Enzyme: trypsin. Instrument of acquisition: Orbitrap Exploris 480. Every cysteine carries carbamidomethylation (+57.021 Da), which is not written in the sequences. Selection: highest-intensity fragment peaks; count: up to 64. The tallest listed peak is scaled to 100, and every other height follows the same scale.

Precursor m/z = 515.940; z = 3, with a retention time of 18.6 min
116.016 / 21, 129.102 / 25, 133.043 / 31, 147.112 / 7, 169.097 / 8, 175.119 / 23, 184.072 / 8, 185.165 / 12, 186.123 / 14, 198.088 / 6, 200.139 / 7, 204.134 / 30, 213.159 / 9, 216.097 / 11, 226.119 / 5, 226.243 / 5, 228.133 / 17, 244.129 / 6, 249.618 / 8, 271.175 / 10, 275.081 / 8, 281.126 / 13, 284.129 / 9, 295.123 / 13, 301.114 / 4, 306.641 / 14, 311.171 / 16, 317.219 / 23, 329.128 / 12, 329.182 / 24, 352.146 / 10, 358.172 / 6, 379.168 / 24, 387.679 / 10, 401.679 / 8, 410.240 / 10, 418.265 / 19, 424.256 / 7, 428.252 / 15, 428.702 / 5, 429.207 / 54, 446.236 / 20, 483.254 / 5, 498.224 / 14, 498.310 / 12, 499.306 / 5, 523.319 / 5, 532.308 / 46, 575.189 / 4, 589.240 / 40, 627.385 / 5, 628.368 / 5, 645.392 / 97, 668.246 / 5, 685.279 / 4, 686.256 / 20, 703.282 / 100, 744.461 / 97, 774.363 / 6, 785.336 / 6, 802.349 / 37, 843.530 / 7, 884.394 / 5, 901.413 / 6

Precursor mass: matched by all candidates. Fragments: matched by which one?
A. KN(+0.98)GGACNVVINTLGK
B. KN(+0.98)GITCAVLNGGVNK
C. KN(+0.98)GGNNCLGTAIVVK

The answer is A, KN(+0.98)GGACNVVINTLGK.

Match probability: 0.98
Peaks accounted for:
y1+ 147.112
y2+ 204.134
y3+ 317.219
y4+ 418.265
y5+ 532.308
y6+ 645.392
y7+ 744.461
y8+ 843.530
b2+ 244.129
b4+ 358.172
b5+ 429.207
b6+ 589.240
b6++ 295.123
b7+ 703.282
b7++ 352.146
b8+ 802.349
b8++ 401.679
b9+ 901.413
y1-H2O+ 129.102
y2-H2O+ 186.123
y6-H2O+ 627.385
y6-NH3+ 628.368
b2-H2O+ 226.119
b7-NH3+ 686.256
b9-NH3+ 884.394
int(VI-CO) 185.165
int(NT-H2O) 198.088
int(IN-CO) 200.139
int(VI) 213.159
int(NT) 216.097
int(IN) 228.133
int(CN) 275.081
int(N(+0.98)GGA) 301.114
int(INT-H2O) 311.171
int(INT) 329.182
int(VINT) 428.252
C(cam) immonium 133.043